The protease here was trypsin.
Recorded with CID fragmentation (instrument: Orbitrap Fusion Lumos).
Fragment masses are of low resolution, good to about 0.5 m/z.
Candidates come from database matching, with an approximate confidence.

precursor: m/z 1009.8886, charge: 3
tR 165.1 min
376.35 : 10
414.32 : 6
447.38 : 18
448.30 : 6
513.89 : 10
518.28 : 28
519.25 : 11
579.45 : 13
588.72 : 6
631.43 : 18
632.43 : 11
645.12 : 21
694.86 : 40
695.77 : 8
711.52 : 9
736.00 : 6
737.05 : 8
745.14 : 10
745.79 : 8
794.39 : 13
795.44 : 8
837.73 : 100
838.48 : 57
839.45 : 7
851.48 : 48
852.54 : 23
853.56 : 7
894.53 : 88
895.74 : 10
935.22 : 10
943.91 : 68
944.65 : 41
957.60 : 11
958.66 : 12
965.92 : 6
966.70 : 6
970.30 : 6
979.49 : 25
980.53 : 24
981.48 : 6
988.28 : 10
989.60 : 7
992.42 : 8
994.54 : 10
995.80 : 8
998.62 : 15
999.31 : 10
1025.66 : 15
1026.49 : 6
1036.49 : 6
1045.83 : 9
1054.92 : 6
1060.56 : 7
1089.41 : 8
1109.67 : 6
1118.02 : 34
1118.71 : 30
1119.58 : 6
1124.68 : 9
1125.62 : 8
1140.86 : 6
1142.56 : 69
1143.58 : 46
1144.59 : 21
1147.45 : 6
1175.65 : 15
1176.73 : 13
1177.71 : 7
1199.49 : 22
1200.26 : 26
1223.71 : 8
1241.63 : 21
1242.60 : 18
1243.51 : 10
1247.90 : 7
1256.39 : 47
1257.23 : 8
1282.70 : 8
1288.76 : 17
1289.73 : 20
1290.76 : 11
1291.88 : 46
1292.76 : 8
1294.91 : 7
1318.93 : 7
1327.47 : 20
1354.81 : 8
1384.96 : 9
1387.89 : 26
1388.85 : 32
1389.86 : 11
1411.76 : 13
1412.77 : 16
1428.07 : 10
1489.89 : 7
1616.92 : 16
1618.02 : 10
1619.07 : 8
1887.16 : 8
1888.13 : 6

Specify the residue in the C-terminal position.
Residue: arginine (R).

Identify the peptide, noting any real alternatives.
1) (tmt)-ALPFSLVSMLVTQGLVYQGYLAANSR [99%]

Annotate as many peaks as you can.
414.32 [b2] | 447.38 [y4] | 448.30 [y4 M+1] | 518.28 [y5] | 519.25 [y5 M+1] | 631.43 [y6] | 745.14 [b12^2] | 794.39 [y7] | 795.44 [y7 M+1] | 837.73 [b14^2] | 851.48 [y8] | 852.54 [y8 M+1] | 943.91 [b16^2] | 957.60 [b7] | 979.49 [y9] | 992.42 [y18^2] | 1089.41 [b18^2] | 1118.02 [b19^2] | 1142.56 [y10] | 1143.58 [y10 M+1] | 1175.65 [b9] | 1176.73 [b9 M+1] | 1199.49 [b20^2] | 1223.71 [y11-H2O] | 1241.63 [y11] | 1242.60 [y11 M+1] | 1288.76 [b10] | 1354.81 [y12] | 1387.89 [b11] | 1411.76 [y13] | 1616.92 [b13] | 1618.02 [b13 M+1]